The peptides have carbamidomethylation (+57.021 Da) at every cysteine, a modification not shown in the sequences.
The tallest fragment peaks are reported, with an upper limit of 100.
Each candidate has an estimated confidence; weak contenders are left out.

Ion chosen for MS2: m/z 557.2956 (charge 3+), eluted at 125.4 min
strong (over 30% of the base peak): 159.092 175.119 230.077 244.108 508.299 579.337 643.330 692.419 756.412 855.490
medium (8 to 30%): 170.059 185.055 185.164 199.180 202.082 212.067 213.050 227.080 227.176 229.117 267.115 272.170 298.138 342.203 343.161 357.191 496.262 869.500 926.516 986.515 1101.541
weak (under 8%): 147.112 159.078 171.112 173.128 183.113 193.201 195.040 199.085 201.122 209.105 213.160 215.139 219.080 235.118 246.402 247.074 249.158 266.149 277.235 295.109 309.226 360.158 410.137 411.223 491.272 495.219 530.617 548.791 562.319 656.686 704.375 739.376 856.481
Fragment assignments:
175.119  y1
199.180  int(LL-28)
201.122  int(LD-28)
202.082  a2
212.067  b2-18
213.050  b2-17
219.080  int(DM-28)
227.176  int(LL)
229.117  int(LD)
230.077  b2
235.118  int(PH)
247.074  int(DM)
267.115  int(MY-28)
295.109  int(MY)
342.203  int(LLD)
343.161  b3
360.158  int(LDM)
410.137  int(DMY)
491.272  y4-17
508.299  y4
579.337  y5
692.419  y6
739.376  b13-18^2+
855.490  y7
Best hit: DNLLLDMYLAPHVR 99%
PTMs: none; Elemental formula: C75H120N20O21S; Precursor mass error: -0.5 ppm; Bond coverage: 7 of 13; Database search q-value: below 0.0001; From protein: COP9 signalosome complex subunit 1 (GPS1, Q13098); Protein positions: 350-363; Species: Homo sapiens; Neutral mass: 1668.865 Da

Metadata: The sample is from Homo sapiens. Sample details: material: primary meningeal cells; extract: tryptic digest, total proteome. Protein cleavage by trypsin. Instrument = Q Exactive HF.